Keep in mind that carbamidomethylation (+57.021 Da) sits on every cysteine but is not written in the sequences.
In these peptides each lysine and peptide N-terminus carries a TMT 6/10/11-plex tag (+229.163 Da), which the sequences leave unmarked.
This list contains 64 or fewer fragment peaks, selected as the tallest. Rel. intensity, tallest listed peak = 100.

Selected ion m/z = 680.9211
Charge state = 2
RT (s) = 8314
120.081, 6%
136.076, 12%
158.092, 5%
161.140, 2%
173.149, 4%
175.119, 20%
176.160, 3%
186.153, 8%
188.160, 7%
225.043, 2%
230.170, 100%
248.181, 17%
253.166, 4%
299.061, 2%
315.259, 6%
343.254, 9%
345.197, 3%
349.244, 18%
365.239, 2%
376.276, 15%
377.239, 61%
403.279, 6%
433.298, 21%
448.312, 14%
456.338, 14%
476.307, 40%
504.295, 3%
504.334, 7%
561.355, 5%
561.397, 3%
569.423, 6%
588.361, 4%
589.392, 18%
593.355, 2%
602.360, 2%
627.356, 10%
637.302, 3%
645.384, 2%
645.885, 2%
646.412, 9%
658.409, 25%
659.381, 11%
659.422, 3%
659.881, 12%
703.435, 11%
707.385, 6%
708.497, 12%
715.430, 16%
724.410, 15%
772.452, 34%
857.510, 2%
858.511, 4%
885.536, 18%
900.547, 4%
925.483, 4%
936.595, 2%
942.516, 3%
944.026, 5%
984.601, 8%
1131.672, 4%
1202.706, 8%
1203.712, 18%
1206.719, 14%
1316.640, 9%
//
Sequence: FVLGGPGAGK (secure)
Modifications: only the fixed ones
Molecular formula: C58[13C]8H107N13[15N]2O15
Calculated monoisotopic mass: 1359.8280 Da
Mass error: -0.3 ppm
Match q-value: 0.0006
Protein: UMP-CMP kinase (CMPK1, P30085)
Species: Homo sapiens
Measured neutral mass: 1359.828 Da
Stretches of unproven order: none
What each peak is:
120.08 immonium F
230.17 cleaved tag
349.24 a1
376.28 y1
377.24 b1
433.30 y2
448.31 a2
476.31 b2
504.33 y3
561.36 y4
561.40 a3
589.39 b3
646.41 b4
658.41 y5
703.44 b5
715.43 y6
772.45 y7
857.51 b7
885.54 y8
984.60 y9

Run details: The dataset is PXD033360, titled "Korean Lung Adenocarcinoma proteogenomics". Organism: Homo sapiens. Conditions of this sample: material: lung tissue; clinical group: never-smoker lung adenocarcinoma without EGFR or ALK alteration; extract: tryptic peptides, high-pH reversed-phase fraction, global proteome; fraction: 4. The peptides result from digestion with trypsin. The instrument in this experiment was Q Exactive; ions were fragmented by HCD.